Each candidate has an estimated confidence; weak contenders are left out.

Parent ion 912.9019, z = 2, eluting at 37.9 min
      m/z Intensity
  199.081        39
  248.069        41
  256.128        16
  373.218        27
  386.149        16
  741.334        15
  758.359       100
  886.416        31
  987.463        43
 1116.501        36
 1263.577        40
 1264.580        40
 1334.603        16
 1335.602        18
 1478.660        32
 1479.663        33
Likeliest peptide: SC[+57.0215]VGSAFETQPC[+57.0215]QPTR
Reliability: high
Alternative assignments: none close
Matched intensity: 90%
Cleavages seen: 9 of 15
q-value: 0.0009
Protein match: Complement component C7 (C7, Q29RQ1)
Protein's organism: Bos taurus
Neutral mass: 1823.789 Da
Cleavage: one end was not made by the enzyme
Residues whose order the peaks leave open: S1-C2, G4-S5, P11-Q13, P14-R16
Fragment assignments:
y3+	373.218
y6+	758.359
y7+	886.416
y8+	987.463
y9+	1116.501
y10+	1263.577
y11+	1334.603
y13+	1478.660
b2+	248.069
y6-NH3+	741.334
b4-H2O+	386.149
y10+ M+1	1264.580
y11+ M+1	1335.602
y13+ M+1	1479.663

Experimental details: Source organism: Bos taurus. Digestion was done with trypsin. Measured on Q Exactive.